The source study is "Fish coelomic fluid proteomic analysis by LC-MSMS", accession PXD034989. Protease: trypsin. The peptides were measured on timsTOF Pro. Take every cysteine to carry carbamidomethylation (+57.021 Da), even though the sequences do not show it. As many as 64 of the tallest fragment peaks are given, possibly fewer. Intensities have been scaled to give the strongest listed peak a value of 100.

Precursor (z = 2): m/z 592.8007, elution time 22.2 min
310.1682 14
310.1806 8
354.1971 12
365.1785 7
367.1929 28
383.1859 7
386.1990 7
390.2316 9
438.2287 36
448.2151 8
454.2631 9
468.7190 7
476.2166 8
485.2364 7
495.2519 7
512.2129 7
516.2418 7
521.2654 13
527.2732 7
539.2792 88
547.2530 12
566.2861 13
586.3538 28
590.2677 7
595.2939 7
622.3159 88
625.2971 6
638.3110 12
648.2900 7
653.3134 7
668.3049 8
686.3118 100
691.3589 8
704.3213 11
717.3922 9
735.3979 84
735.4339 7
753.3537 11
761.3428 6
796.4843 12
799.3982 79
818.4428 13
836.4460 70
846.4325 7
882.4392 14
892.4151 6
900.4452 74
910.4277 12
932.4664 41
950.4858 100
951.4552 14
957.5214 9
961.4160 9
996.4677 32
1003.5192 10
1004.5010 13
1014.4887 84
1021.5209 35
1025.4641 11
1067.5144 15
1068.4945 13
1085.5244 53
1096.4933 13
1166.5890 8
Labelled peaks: y2 310.1806, y3 367.1929, y4 438.2287, y5 539.2792, y6 686.3118, y7 799.3982, y8 900.4452, y9 1014.4887, y10 1085.5244, b4 386.1990, y5-H2O 521.2654, y6-CH4SO 622.3159, y6-H2O 668.3049, y7-CH4SO 735.3979, y8-CH4SO 836.4460, y8-H2O 882.4392, y9-CH4SO 950.4858, y9-H2O 996.4677, y10-CH4SO 1021.5209, y10-H2O 1067.5144, y10-NH3 1068.4945, internal-NTLM(+15.99) 476.2166
Possible identities:
#1 VANTLM(+15.99)TAGYK | near certain, 99%
Formula: C51H85N13O17S; Theoretical neutral mass: 1183.5907 Da; Mass error: -3.3 ppm; Bonds covered: 9 of 10; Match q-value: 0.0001; Protein: Prothrombin (f2, A0A8C9Y2Z2); Location: 491-501; Measured neutral mass: 1183.587 Da; Residues whose order the peaks leave open: Y10-K11